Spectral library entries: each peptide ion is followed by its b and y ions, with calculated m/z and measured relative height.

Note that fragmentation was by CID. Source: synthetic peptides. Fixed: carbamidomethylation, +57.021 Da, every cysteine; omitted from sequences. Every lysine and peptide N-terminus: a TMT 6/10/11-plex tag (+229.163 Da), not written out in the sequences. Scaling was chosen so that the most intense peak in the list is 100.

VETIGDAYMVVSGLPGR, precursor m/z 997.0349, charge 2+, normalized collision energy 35
329.239 14 b_1
442.277 1 y_4
458.281 25 b_2
499.299 4 y_5
539.789 4 y_10(2+)
559.329 25 b_3
586.331 10 y_6
672.413 17 b_4
685.399 12 y_7
729.434 7 b_5
784.468 8 y_8
844.461 82 b_6
915.508 34 y_9
1078.562 32 b_8
1149.609 100 y_11
1209.602 12 b_9
1264.635 10 y_12
1308.671 14 b_10
1321.657 47 y_13
1407.739 10 b_11
1434.741 15 y_14
1494.771 3 b_12
1535.789 18 y_15
1551.793 3 b_13
1664.877 23 b_14
1818.951 2 b_16

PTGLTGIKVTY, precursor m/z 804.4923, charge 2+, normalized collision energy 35
428.271 7 b_2
485.292 14 b_3
598.376 21 b_4
613.897 100 b_8(2+)
641.384 3 y_10(2+)
663.431 97 b_9(2+)
699.424 26 b_5
713.955 92 b_10(2+)
739.455 23 y_4
756.445 12 b_6
852.539 8 y_5
869.529 17 b_7
909.561 25 y_6
1010.608 32 y_7
1123.692 7 y_8
1180.714 17 y_9
1226.787 2 b_8
1281.762 8 y_10
1325.856 1 b_9

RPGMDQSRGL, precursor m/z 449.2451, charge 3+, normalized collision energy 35
336.197 2 b_4(2+)
345.224 13 y_3
386.271 26 b_1
393.710 100 b_5(2+)
432.257 13 y_4
457.739 6 b_6(2+)
480.732 2 y_9(2+)
501.255 7 b_7(2+)
560.315 33 y_5
675.342 7 y_6

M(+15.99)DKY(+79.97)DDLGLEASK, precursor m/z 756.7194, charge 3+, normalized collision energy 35
376.276 33 y_1
377.206 10 b_1
425.249 1 b_3(2+)
463.308 35 y_2
473.792 6 y_7(2+)
492.233 13 b_2
531.306 3 y_8(2+)
534.345 58 y_3
546.764 6 b_4(2+)
588.819 2 y_9(2+)
604.277 76 b_5(2+)
661.791 84 b_6(2+)
663.387 57 y_4
710.334 10 y_10(2+)
718.333 51 b_7(2+)
746.843 35 b_8(2+)
776.472 17 y_5
803.385 43 b_9(2+)
833.493 37 y_6
849.490 3 b_3
867.907 63 b_10(2+)
888.963 50 y_11(2+)
903.425 31 b_11(2+)
946.577 100 y_7
1061.604 54 y_8
1176.631 2 y_9
1207.547 1 b_5
1322.574 2 b_6

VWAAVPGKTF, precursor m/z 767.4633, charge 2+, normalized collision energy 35
329.239 21 b_1
515.318 17 b_2
586.355 23 b_3
624.392 4 y_3
634.400 17 b_8(2+)
657.392 52 b_4
681.413 4 y_4
684.924 13 b_9(2+)
756.461 44 b_5
778.466 100 y_5
877.534 17 y_6
948.572 17 y_7
1019.609 15 y_8
1205.688 24 y_9